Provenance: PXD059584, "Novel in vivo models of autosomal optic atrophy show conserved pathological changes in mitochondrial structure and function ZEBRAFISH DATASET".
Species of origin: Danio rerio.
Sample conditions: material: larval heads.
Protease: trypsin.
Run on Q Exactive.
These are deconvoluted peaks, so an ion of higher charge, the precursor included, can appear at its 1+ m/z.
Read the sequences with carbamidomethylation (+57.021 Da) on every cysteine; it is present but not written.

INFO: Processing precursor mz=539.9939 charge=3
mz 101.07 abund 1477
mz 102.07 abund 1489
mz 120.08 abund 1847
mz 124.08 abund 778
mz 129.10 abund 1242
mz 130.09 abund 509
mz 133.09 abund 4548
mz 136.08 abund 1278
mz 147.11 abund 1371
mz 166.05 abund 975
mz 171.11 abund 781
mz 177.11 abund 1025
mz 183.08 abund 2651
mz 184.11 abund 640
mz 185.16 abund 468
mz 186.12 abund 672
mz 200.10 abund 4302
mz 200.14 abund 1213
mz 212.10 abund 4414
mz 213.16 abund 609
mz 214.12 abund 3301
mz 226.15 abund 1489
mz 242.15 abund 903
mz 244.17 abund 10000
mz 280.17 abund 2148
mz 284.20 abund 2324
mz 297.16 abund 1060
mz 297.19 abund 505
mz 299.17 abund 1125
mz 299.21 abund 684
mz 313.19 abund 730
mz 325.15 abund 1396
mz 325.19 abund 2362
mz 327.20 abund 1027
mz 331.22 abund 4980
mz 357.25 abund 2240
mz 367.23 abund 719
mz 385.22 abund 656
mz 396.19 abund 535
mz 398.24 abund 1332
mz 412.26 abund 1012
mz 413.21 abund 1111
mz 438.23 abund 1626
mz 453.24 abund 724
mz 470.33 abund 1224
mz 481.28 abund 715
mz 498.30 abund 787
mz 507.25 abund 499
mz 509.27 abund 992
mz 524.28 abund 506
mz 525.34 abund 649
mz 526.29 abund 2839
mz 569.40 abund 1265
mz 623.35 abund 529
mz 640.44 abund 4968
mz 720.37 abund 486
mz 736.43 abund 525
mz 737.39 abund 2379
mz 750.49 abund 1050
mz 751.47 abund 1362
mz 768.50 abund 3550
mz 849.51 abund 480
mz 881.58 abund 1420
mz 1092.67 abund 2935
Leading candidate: AQGGVLPNIQAVLLPK
Certainty: 0.99
Modified residues: none | Calculated mass: 1616.9614 Da | Mass error: -0.9 ppm | Share of listed intensity explained: 70% | Bond coverage: 12 of 15 | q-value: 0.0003 | Observed mass: 1616.960 Da
Ion assignments:
y2 244.17
y6 640.44
internal PN 212.10
b2 200.10
y7 768.50
internal GGV 214.12
y10 1092.67
b6 526.29
b2-NH3 183.08
b8 737.39
internal LPN 325.19
internal AVL 284.20
y3 357.25
y2-H2O 226.15
immonium Q 101.07
y8 881.58
y1 147.11
y7-NH3 751.47
y5 569.40
y1-H2O 129.10
y4 470.33
internal QAV 299.17
b5 413.21
internal GGVL 327.20
internal IQAV 412.26
b6-NH3 509.27
internal IQ 242.15
a6 498.30
internal AV 171.11
internal IQA 313.19
internal PNIQ 453.24
internal GVLP 367.23
a5 385.22
internal PN-CO 184.11
internal VL 213.16
b5-NH3 396.19
b7 623.35
y1-NH3 130.09
internal PNIQA 524.28
b8-NH3 720.37
internal VL-CO 185.16